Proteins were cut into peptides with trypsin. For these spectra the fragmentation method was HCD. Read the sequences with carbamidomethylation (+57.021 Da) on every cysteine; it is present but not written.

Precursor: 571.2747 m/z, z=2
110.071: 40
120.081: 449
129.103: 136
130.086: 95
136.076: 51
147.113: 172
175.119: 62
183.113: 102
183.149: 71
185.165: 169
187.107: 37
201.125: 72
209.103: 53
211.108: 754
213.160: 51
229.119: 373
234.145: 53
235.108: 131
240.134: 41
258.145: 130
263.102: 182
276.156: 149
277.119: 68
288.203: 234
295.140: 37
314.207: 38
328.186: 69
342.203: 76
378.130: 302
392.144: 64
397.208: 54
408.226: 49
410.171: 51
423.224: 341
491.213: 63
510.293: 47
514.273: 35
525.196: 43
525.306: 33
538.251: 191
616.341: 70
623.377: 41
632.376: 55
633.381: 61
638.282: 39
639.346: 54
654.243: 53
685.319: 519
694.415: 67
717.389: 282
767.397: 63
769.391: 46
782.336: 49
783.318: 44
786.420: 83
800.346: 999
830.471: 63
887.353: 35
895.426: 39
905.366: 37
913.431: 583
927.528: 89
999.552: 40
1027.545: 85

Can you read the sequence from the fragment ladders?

Precursor record: m/z 571.2747 | charge 2+ | neutral mass 1140.535 Da.

y-ion ladder, read starting at the C-terminus, from H2O plus a proton (19.018):
y1 147.113: +128.095 = K
y2 276.156: +129.043 = E
y3 423.224: +147.068 = F
y4 538.251: +115.027 = D
y5 685.319: +147.068 = F
y6 800.346: +115.027 = D
y7 913.431: +113.085 = L/I
Last y ion to MH+: 228.11 = a gap that fits D + L/I, or E + V, or M + P (order open)

Beginning at a proton (1.007), read the b ions from the N-terminus:
b2 229.119: +228.112 = a gap that fits D + L/I, or E + V, or M + P (order open)
b3 342.203: +113.084 = L/I

Result: {228.112}LDFDFEK, incomplete where a mass is shown. L = Leu or Ile.

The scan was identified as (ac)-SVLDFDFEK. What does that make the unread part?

228.112 = (ac)-SV (calculated 228.111)
The peptide's calculated mass is 1140.534 Da.

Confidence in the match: 0.99
Annotation:
120.081: imm(F)
129.103: y1-H2O
130.086: y1-NH3
147.113: y1
185.165: VL-CO internal
201.125: a2
211.108: b2-H2O
213.160: VL internal
229.119: b2
235.108: DF-CO internal
258.145: y2-H2O
263.102: DF internal
276.156: y2
277.119: FE internal
314.207: a3
328.186: VLD internal
342.203: b3
378.130: DFD internal
392.144: DFE internal
410.171: FDF internal
423.224: y3
491.213: LDFD internal
525.196: DFDF internal
538.251: y4
685.319: y5
782.336: y6-H2O
783.318: y6-NH3
800.346: y6
895.426: y7-H2O
913.431: y7